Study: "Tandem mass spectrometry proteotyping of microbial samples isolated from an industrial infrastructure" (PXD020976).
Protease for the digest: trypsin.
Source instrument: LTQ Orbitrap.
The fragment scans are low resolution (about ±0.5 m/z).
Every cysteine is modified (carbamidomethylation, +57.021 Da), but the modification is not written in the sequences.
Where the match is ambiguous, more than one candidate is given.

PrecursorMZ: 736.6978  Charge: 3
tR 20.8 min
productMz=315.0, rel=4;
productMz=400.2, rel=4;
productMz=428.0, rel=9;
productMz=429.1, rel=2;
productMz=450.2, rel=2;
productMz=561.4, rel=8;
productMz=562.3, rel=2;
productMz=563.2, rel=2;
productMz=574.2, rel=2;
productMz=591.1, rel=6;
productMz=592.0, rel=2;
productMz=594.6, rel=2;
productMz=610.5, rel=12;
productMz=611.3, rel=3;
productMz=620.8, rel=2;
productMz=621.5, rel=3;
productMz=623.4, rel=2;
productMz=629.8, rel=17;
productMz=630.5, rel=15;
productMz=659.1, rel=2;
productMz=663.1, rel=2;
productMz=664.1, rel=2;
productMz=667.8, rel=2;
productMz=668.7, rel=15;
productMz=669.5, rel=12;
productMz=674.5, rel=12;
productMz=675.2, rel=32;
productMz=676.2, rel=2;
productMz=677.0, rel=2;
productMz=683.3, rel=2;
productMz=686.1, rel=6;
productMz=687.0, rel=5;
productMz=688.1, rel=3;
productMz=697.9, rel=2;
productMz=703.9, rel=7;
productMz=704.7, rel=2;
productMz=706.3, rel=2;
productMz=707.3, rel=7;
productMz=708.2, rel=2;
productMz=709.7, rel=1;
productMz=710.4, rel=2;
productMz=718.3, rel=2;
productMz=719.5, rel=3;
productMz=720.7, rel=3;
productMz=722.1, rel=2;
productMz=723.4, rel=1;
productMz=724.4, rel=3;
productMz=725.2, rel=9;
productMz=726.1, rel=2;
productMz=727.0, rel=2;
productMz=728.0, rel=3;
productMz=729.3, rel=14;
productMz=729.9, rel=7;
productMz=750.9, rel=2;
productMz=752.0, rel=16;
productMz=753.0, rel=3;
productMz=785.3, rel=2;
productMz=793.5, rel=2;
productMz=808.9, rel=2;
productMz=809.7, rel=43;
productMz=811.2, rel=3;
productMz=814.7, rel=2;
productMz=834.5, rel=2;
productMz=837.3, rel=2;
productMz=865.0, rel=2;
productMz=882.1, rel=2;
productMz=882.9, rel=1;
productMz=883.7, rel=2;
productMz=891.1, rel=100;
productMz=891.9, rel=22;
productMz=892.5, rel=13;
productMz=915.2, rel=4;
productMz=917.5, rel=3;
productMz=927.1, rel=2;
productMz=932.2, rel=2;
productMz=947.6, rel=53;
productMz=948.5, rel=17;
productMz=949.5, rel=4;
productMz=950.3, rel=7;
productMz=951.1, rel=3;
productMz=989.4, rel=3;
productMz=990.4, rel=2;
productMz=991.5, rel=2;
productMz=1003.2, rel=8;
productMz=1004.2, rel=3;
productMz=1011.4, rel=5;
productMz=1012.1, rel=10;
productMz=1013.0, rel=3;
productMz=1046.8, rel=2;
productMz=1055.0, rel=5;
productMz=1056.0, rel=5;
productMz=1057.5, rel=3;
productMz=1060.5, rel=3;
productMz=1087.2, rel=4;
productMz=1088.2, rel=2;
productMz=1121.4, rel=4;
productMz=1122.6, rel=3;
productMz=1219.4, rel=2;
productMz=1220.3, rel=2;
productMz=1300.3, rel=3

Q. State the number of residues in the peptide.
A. Length: 19 residues.

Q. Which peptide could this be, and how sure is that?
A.
* VSQLYDMIHPNASETFTVR [99%]

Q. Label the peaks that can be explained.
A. y15(2+) = 891.1, y16(2+) = 947.6, y14(2+) = 809.7, y11(2+) = 629.8, y13(2+) or y6 = 752.0, y17-H2O(3+) = 668.7, b13(2+) = 729.3, y17(3+) = 674.5, b4 = 428.0, b8 = 950.3, y12(2+) = 686.1, b5 = 591.1, y18(2+) = 1055.0, y17(2+) = 1011.4, y10 = 1121.4, b3 = 315.0, b16(2+) = 917.5, b8 13C = 951.1, y10 13C = 1122.6, b7 = 837.3, b4 13C = 429.1, b6 = 706.3, b5 13C = 592.0

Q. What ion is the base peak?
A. m/z 891.1 corresponds to y15(2+), i.e. the last 15 residues (YDMIHPNASETFTVR), charge 2+.

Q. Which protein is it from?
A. Peroxiredoxin (C0Q88_06095, A0A1C0XKE4, Ralstonia pickettii), residues 104 to 122.

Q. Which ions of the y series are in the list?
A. y10, y11, y12, y14, y15, y16, y17 and y18.

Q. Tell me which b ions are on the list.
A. b3, b4, b5, b6, b7, b8, b13 and b16.